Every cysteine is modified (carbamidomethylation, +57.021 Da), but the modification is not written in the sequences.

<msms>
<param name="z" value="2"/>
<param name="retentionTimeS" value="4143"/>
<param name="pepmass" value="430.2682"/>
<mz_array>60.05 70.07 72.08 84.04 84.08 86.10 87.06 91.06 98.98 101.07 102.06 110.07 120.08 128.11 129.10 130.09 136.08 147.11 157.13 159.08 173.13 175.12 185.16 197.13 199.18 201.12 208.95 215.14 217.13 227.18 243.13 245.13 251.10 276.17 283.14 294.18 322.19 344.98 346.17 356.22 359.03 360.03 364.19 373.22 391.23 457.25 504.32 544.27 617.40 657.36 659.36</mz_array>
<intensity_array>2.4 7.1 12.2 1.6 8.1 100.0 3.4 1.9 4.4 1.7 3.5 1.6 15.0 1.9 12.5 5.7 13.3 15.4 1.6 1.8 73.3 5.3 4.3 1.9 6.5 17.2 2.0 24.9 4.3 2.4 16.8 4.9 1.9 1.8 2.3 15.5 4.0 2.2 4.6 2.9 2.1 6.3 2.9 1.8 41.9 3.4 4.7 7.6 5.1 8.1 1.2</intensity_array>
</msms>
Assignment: LEIIPFK
ID confidence: 99%
Other contenders: none found
Modifications: none
Formula: C43H70N8O10
Calculated monoisotopic mass: 858.5215 Da
Precursor mass error: +0.4 ppm
Backbone bonds with an ion: 5 of 6
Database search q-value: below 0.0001
Protein: Uncharacterized protein (100115439, A0A7M7M7Q0)
Protein positions: 616-622
Taxon: Nasonia vitripennis
Measured neutral mass: 858.522 Da
Order not fixed by the main ion series: L1-E2
Fragment annotation: 147.11 is y1 +K, 294.18 is y2 +F, 391.23 is y3 +P, 504.32 is y4 +I, 617.40 is y5 +I, 243.13 is b2 +LE, 356.22 is b3 +I, 129.10 is y1-H2O, 130.09 is y1-NH3, 276.17 is y2-H2O, 373.22 is y3-H2O, 215.14 is a2, 199.18 is internal-II-CO, 217.13 is internal-PF-CO, 227.18 is internal-II, 245.13 is internal-PF, 70.07 is Imm-P, 84.04 is Imm-E-H2O, 84.08 is Imm-K-NH3, 86.10 is Imm-L/I, 102.06 is Imm-E, 120.08 is Imm-F

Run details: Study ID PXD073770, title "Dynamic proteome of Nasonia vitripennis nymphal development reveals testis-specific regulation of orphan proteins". Sample: Nasonia vitripennis. The protein sample was treated with trypsin for digestion. The instrument was Q Exactive HF.